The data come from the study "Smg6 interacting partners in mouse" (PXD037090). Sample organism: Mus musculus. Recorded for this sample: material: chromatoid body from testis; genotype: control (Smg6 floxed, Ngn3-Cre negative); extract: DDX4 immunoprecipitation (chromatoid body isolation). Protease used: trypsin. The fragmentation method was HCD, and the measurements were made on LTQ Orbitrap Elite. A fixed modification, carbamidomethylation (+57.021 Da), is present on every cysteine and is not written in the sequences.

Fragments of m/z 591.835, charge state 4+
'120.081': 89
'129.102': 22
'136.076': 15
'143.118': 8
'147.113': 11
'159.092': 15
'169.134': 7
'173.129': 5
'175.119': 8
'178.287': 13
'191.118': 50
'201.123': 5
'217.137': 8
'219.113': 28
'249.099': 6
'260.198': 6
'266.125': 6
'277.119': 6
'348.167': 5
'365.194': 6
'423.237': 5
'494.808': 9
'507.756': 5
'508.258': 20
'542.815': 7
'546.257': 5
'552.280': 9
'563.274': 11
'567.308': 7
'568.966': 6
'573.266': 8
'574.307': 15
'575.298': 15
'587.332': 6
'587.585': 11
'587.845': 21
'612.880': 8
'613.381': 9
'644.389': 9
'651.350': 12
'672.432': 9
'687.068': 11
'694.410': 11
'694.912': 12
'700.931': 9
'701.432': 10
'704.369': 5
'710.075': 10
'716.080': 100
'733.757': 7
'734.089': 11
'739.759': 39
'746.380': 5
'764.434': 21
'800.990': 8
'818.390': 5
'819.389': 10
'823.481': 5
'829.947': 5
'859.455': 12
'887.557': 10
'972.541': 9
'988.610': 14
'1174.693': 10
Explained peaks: 147.113 [y1+ +K]; 260.198 [y2+ +L]; 672.432 [y6+]; 887.557 [y8+ +SK]; 988.610 [y9+ +T]; 494.808 [y9++]; 1174.693 [y10+ +W]; 587.845 [y10++]; 644.389 [y11++ +I]; 700.931 [y12++ +I]; 800.990 [y14++ +SI]; 687.068 [y19+++]; 716.080 [y20+++ +S]; 739.759 [y21+++ +A]; 219.113 [b2+ +FA]; 129.102 [y1-H2O+]; 191.118 [a2+]; 587.332 [prec-H2O++++]; 587.585 [prec-NH3++++]; 173.129 [internal-SI-CO]; 201.123 [internal-SI]; 120.081 [F immonium]; 159.092 [W immonium]; 701.432 [y12++ M+1]
Best hit: FASGSADKSIIIWTSKLEGILK, probability 99%
Modified residues: none | Share of listed intensity explained: 59% | Source protein: Intraflagellar transport protein 122 homolog (Ift122, Q6NWV3) | Taxon: Mus musculus | Stretches of unproven order: G4-K8, S9-I10, S15-K16, L17-I20